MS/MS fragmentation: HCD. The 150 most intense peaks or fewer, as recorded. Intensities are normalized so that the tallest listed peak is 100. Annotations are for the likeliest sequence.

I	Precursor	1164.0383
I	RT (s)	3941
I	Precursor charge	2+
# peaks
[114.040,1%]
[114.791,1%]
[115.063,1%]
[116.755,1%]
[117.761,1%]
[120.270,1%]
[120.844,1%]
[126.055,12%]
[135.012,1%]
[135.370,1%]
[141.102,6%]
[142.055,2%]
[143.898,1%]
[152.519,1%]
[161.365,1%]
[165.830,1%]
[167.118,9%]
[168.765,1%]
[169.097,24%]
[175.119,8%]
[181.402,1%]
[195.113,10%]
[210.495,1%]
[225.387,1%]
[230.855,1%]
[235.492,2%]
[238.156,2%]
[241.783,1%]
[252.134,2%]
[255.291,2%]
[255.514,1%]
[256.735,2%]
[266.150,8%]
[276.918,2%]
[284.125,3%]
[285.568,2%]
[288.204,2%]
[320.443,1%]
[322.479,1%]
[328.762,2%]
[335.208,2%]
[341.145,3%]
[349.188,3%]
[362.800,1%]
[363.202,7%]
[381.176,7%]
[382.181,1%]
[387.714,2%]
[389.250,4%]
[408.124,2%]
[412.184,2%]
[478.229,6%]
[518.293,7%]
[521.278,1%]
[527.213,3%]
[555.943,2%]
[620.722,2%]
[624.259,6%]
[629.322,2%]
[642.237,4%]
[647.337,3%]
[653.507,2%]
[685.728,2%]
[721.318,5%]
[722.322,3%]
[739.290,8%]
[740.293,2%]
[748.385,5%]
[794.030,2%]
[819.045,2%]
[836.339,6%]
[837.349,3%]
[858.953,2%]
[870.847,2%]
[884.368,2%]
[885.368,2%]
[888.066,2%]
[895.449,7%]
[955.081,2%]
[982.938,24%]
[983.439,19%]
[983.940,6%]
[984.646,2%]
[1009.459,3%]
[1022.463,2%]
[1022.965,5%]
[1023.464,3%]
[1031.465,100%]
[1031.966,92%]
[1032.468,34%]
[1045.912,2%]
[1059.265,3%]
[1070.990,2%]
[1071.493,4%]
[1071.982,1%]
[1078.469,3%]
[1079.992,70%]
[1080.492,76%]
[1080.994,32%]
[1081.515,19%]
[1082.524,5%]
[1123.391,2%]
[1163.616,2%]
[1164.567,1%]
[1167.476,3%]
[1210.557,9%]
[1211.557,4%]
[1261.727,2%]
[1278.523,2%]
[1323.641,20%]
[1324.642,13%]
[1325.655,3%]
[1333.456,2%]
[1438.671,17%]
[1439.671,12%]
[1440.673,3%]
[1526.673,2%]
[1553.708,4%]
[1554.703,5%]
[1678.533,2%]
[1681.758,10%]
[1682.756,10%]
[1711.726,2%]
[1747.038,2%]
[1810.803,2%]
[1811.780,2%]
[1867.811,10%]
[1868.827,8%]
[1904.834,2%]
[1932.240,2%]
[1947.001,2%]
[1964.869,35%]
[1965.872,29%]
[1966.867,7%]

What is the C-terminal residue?
R = arginine.

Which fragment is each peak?
y19^2 (1031.465); y19^2 isotope (1031.966); y20^2 isotope (1080.492); y20^2 (1079.992); y18 (1964.869); y19^2 2nd isotope (1032.468); y20^2 2nd isotope (1080.994); y18 isotope (1965.872); b2 (169.097); y18^2 (982.938); y11 (1323.641); y18^2 isotope (983.439); y9 (1081.515); y12 (1438.671); y11 isotope (1324.642); y12 isotope (1439.671); PP internal (195.113); y17 (1867.811); y15 (1681.758); y15 isotope (1682.756); PP-CO internal (167.118); y10 (1210.557); b3 (266.150); y17 isotope (1868.827); y1 (175.119); y7 (895.449); PPGE internal (381.176); y18 2nd isotope (1966.867); y4 (518.293); b4 (363.202); PPPGE internal (478.229); y18^2 2nd isotope (983.940); a2 (141.102); y13 isotope (1554.703); y9 isotope (1082.524); y6 (748.385); y19-H2O^2 isotope (1022.965); y13 (1553.708); y3 (389.250); y10 isotope (1211.557); y12 2nd isotope (1440.673); PGEGAD internal (527.213); y5 (647.337); y11 2nd isotope (1325.655); PPPG internal (349.188); PGEG internal (341.145); y19-H2O^2 2nd isotope (1023.464); PGE internal (284.125); y19-H2O^2 (1022.463); y2 (288.204); PGEGA internal (412.184); y16 (1810.803); a4 (335.208); a3 (238.156); PPG internal (252.134); y5-H2O (629.322); y20-H2O^2 (1070.990); PPGE internal isotope (382.181)

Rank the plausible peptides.
PAPPPGEGADDLEGEFTEETIR, 99%

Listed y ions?
y1, y2, y3, y4, y5, y6, y7, y9, y10, y11, y12, y13, y15, y16, y17, y18, y19 and y20.

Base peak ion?
The peak at m/z 1031.465 is assigned to y19^2, which represents the last 19 residues (PPGEGADDLEGEFTEETIR), charge 2+.